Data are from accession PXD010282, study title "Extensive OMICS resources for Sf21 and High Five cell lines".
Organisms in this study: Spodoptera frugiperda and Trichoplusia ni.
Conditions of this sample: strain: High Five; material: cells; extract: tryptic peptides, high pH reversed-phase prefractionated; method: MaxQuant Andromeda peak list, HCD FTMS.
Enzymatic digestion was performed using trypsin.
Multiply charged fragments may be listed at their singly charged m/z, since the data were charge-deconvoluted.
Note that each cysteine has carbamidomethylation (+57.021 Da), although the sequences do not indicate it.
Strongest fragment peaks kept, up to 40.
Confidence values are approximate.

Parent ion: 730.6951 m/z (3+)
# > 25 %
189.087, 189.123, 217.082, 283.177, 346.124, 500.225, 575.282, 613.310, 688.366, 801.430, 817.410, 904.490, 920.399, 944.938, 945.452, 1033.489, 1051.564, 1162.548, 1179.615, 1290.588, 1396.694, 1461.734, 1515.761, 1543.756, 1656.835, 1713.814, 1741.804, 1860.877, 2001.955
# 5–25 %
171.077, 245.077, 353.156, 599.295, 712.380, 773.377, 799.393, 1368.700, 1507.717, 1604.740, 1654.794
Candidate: TDEPGKYEIEQVSQHFILG
P(correct): 0.99
Next best: none
Theoretical neutral mass: 2189.0641 Da; Protein: Apolipoprotein D (LOC113503014, A0A7E5WIS6); Position in protein: 65-83; Protein's organism: Trichoplusia ni; Peptide ends: one end was not made by the enzyme; Order not shown by the fragments: T1-D2, P4-E8, E10-Q11, S13-Q14, L18-G19
Assignments: {"189.09": "a2", "189.12": "y2", "217.08": "b2", "245.08": "internal DE", "283.18": "internal PGK", "346.12": "b3", "353.16": "internal SQH", "500.23": "internal SQHF", "575.28": "internal PGKYE", "688.37": "internal PGKYEI", "773.38": "y13-NH3++", "801.43": "y7", "920.40": "b8", "944.94": "b16++", "1033.49": "b9", "1290.59": "b11", "1604.74": "b14", "1713.81": "a15", "1741.80": "b15", "2001.96": "b17"}